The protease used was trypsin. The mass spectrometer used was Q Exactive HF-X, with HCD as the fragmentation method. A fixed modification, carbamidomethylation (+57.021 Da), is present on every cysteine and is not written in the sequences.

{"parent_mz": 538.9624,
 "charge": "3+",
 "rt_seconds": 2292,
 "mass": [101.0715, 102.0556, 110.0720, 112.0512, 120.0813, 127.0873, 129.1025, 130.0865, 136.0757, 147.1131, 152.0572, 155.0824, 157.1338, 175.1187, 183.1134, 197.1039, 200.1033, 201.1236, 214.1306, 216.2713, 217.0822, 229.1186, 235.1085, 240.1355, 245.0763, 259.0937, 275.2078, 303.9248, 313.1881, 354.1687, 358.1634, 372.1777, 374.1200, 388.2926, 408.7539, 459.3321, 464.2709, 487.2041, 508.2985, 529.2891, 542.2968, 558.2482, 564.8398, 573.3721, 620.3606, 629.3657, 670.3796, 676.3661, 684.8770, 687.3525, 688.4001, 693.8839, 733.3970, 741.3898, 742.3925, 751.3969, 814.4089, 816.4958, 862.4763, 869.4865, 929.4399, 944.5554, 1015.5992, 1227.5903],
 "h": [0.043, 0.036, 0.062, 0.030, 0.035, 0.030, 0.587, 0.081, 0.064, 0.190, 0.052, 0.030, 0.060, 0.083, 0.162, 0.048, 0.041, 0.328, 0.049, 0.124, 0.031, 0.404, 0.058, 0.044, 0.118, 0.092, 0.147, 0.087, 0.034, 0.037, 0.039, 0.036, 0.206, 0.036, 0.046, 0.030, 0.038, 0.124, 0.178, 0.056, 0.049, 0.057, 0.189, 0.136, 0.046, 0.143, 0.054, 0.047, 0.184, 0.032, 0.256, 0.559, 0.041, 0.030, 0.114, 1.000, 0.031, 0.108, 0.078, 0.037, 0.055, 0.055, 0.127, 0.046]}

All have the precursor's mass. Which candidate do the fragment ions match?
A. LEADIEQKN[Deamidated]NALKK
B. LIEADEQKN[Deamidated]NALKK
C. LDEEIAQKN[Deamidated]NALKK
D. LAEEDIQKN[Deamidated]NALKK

Answer C: LDEEIAQKN[Deamidated]NALKK.

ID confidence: high
Assigned peaks:
mz,ion
101.0715,imm Q
102.0556,imm E
129.1025,y1-H2O
130.0865,y1-NH3
147.1131,y1
200.1033,internal-AQ
201.1236,a2
217.0822,internal-DE-CO
229.1186,b2
245.0763,internal-DE
259.0937,internal-EE
275.2078,y2
313.1881,internal-IAQ
354.1687,internal-EEI-H2O
358.1634,b3
372.1777,internal-EEI
374.1200,internal-DEE
388.2926,y3
408.7539,y7++
459.3321,y4
464.2709,y8-NH3++
487.2041,b4
508.2985,y9++
564.8398,y10++
573.3721,y5
620.3606,y11-H2O++
629.3657,y11++
684.8770,y12-H2O++
688.4001,y6
693.8839,y12++
742.3925,y13-H2O++
751.3969,y13++
816.4958,y7
944.5554,y8
1015.5992,y9
1227.5903,b11